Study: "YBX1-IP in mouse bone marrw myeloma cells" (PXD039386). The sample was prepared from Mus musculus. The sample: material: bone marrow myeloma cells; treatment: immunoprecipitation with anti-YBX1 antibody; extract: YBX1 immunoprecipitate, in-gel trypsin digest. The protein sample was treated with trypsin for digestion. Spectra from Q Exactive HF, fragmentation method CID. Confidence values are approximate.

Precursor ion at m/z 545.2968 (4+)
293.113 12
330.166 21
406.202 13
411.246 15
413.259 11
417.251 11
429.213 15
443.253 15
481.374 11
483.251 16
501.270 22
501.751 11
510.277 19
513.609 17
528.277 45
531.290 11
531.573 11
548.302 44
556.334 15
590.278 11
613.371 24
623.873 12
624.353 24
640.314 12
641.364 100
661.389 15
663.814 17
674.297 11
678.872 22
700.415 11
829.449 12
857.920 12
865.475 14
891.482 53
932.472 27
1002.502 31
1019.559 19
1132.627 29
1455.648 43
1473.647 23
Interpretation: [+57.0215]-KQDVIYELIQTELHHVR, 55% / K[+57.0215]QDVIYELIQTELHHVR, 15%
Neutral mass: 2177.158 Da
Ion assignments for the first candidate: 293.113: internal-YE; 411.246: y3; 429.213: b3; 501.270: y8-H2O^2+; 501.751: y8-NH3^2+; 510.277: y8^2+; 528.277: b4; 548.302: y4; 613.371: a5; 641.364: b5; 661.389: y5; 678.872: y11-H2O^2+; 891.482: y7; 1002.502: y8-NH3; 1132.627: y9